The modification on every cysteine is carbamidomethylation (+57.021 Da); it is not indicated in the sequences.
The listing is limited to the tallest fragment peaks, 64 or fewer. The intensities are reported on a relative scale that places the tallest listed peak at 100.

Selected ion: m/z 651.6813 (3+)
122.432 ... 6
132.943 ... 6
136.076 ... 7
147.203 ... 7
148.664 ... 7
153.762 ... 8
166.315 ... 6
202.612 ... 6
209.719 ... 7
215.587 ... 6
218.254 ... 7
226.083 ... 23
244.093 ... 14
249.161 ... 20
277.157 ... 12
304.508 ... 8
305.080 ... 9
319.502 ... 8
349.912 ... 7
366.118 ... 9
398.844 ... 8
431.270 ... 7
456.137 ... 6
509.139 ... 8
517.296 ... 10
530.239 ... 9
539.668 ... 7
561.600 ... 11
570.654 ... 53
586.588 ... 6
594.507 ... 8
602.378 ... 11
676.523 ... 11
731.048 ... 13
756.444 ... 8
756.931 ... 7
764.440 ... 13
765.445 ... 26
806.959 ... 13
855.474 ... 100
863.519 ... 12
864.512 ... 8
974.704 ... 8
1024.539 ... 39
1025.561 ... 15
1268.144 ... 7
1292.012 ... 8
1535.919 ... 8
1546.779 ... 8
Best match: ENPTLRPAEISK[Succinyl]IAGEK
ID confidence: tentative
Alternatives: ENPTLRPAEISKIAGEK[Succinyl] (tentative)
Too few site-determining ions to place the modification firmly.
From protein: ARS-binding factor 2, mitochondrial (ABF2, Q02486) | Species: Saccharomyces cerevisiae | Observed mass: 1952.022 Da
Labelled peaks under the best match:
* 202.612 = y4++
* 226.083 = b2-H2O
* 244.093 = b2
* 517.296 = y5
* 570.654 = y15+++
* 806.959 = y14++
* 855.474 = y15++

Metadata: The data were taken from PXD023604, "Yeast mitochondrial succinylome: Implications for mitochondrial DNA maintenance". Sample origin: Saccharomyces cerevisiae. Sample details: material: mitochondria (mitoplasts); genotype: wild type; extract: anti-succinyllysine enrichment. Peptides were generated by digestion with trypsin. For these measurements the instrument was LTQ Orbitrap Elite and fragmentation was done by HCD.